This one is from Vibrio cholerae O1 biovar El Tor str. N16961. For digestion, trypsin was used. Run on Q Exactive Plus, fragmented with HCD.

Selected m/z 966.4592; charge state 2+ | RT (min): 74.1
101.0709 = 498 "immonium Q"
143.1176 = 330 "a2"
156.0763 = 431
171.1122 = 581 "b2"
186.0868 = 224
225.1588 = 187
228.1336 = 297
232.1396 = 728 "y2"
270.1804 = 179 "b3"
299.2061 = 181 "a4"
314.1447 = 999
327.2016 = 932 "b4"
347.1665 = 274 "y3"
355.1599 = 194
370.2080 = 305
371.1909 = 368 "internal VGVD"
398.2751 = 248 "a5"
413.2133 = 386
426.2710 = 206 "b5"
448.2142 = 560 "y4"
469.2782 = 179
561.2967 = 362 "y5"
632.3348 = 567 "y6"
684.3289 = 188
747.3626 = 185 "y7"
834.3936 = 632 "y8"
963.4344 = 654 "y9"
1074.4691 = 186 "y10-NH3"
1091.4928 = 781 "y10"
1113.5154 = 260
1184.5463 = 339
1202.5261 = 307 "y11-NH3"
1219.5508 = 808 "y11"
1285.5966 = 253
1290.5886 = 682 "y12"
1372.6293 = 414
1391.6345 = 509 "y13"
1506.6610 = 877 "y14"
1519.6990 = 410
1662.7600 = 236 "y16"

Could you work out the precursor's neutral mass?
1930.904 Da, found by subtracting 1.00728 from the m/z and multiplying the difference by 2.

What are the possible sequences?
AVVGVDTAQQESDALTDGR, 0.90

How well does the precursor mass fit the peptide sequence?
Theory gives m/z 966.4689; the error is then -10.0 ppm.

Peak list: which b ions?
b2, b3, b4 and b5.

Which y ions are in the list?
y2, y3, y4, y5, y6, y7, y8, y9, y10, y11, y12, y13, y14 and y16.

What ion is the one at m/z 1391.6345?
Peak m/z 1391.6345 -> y13: the last 13 residues (TAQQESDALTDGR), charge 1+.